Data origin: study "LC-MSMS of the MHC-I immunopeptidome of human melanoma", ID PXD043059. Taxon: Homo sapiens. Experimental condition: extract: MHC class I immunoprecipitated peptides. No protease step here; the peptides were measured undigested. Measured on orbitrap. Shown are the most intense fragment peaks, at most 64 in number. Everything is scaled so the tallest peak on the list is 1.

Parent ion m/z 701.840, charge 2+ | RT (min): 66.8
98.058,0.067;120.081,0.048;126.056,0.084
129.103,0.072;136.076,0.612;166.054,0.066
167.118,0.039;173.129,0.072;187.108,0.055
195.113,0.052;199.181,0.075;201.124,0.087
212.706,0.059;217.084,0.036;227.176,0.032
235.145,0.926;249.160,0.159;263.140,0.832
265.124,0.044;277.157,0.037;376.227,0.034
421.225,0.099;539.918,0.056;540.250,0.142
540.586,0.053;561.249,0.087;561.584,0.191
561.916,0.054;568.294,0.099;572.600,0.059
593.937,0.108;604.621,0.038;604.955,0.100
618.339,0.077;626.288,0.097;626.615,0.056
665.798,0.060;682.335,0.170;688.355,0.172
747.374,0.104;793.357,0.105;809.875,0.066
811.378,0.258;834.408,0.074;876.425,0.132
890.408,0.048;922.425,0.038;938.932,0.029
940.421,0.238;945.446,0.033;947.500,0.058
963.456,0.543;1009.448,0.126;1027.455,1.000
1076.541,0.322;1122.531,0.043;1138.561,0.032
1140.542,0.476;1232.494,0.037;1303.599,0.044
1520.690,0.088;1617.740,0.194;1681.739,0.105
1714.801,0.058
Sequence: VYISEENFRVM[Oxidation] 0.99
Elemental formula: C62H95N15O20S
Bonds covered: 10 of 10
Species: Homo sapiens
Precursor neutral mass: 1401.665 Da
Stretches of unproven order: none
Peak assignments:
98.058,0.067 <?>;120.081,0.048 <Imm-F>;126.056,0.084 <?>
129.103,0.072 <?>;136.076,0.612 <Imm-Y>;166.054,0.066 <y1>
167.118,0.039 <?>;173.129,0.072 <?>;187.108,0.055 <?>
195.113,0.052 <?>;199.181,0.075 <?>;201.124,0.087 <y2-CH4SO>
212.706,0.059 <?>;217.084,0.036 <SE internal>;227.176,0.032 <?>
235.145,0.926 <a2>;249.160,0.159 <YI-CO internal>;263.140,0.832 <b2>
265.124,0.044 <y2>;277.157,0.037 <YI internal>;376.227,0.034 <b3>
421.225,0.099 <y3>;539.918,0.056 <?>;540.250,0.142 <?>
540.586,0.053 <?>;561.249,0.087 <?>;561.584,0.191 <?>
561.916,0.054 <?>;568.294,0.099 <y4>;572.600,0.059 <?>
593.937,0.108 <?>;604.621,0.038 <?>;604.955,0.100 <?>
618.339,0.077 <y5-CH4SO>;626.288,0.097 <?>;626.615,0.056 <?>
665.798,0.060 <?>;682.335,0.170 <y5>;688.355,0.172 <?>
747.374,0.104 <?>;793.357,0.105 <?>;809.875,0.066 <?>
811.378,0.258 <y6>;834.408,0.074 <?>;876.425,0.132 <y7-CH4SO>
890.408,0.048 <?>;922.425,0.038 <y7-H2O>;938.932,0.029 <?>
940.421,0.238 <y7>;945.446,0.033 <?>;947.500,0.058 <?>
963.456,0.543 <y8-CH4SO>;1009.448,0.126 <y8-H2O>;1027.455,1.000 <y8>
1076.541,0.322 <y9-CH4SO>;1122.531,0.043 <y9-H2O>;1138.561,0.032 <b9>
1140.542,0.476 <y9>;1232.494,0.037 <?>;1303.599,0.044 <y10>
1520.690,0.088 <?>;1617.740,0.194 <?>;1681.739,0.105 <?>
1714.801,0.058 <?>